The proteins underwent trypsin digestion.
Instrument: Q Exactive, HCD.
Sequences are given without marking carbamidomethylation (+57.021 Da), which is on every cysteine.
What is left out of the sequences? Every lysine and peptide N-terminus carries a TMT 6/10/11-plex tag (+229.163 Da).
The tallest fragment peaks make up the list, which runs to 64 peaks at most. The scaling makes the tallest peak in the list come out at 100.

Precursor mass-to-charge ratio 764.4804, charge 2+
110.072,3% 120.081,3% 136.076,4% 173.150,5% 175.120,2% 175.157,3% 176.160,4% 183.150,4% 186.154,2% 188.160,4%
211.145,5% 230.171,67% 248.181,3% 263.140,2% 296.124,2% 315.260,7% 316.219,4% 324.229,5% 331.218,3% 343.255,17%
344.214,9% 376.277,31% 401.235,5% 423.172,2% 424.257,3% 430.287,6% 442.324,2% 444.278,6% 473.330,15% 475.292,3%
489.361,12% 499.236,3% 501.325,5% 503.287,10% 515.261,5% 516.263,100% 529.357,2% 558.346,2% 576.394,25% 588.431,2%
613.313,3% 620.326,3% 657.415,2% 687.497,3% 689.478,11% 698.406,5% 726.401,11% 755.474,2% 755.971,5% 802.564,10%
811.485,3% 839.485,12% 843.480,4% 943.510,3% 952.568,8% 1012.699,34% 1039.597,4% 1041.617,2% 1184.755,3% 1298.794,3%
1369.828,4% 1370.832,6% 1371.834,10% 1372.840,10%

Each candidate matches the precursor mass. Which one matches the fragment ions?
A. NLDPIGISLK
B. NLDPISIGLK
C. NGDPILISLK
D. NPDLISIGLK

It is C, NGDPILISLK. Tally of matched b and y ions: 10 for A, 6 for B, 15 for C and 6 for D.

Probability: 0.99
Annotation: 376.277 [y1], 489.361 [y2], 576.394 [y3], 689.478 [y4], 802.564 [y5], 1012.699 [y7], 1184.755 [y9], 344.214 [b1], 401.235 [b2], 516.263 [b3], 613.313 [b4], 726.401 [b5], 839.485 [b6], 952.568 [b7], 1039.597 [b8], 499.236 [b3-NH3], 316.219 [a1], 698.406 [a5], 811.485 [a6], 755.474 [parent-H2O^2], 755.971 [parent-NH3^2], 183.150 [PI-CO internal], 211.145 [PI internal], 324.229 [PIL internal], 230.171 [whole tag]